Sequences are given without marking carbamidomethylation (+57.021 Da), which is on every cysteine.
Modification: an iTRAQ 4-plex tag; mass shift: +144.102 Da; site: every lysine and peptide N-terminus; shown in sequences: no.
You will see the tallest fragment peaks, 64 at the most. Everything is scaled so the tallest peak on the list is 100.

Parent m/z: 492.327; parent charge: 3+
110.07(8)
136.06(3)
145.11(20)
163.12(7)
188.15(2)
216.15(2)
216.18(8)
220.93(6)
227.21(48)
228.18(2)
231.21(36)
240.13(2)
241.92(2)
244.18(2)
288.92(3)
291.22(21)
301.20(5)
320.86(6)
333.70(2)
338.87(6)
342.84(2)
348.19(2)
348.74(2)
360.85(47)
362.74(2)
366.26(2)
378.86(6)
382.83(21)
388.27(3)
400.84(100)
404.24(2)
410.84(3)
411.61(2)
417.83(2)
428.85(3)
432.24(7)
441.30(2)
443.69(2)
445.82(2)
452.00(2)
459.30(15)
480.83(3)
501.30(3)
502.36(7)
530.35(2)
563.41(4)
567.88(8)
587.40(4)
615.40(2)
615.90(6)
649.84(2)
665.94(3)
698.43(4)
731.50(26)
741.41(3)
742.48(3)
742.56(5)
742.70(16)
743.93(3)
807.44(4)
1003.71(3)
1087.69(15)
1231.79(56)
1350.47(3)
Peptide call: VPMKPAKK [0.99]
Molecular formula: C57[13C]12H123N15[15N]4O13S
Monoisotopic mass: 1473.9552 Da
Bond coverage: 6 of 7
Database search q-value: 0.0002
Neutral mass: 1473.959 Da
Fragment matches: [(291.22, "y1"), (563.41, "y2"), (731.50, "y4"), (366.26, "y4^2+"), (1003.71, "y5"), (502.36, "y5^2+"), (567.88, "y6^2+"), (1231.79, "y7"), (244.18, "b1"), (216.18, "a1"), (441.30, "int. KPA"), (501.30, "int. PMK"), (145.11, "whole tag")]

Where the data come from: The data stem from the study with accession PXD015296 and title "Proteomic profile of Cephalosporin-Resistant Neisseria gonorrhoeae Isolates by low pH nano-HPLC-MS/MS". Species: Neisseria gonorrhoeae. Sample conditions: material: cells; medium: GC agar; time: 20 h growth; extract: whole-cell lysate, tryptic peptides; itraq channels: reference strain ATCC 49226 (114) and three cephalosporin-resistant clinical isolates (115, 116, 117). Peptides were generated by digestion with trypsin. The mass spectrometer was Q Exactive.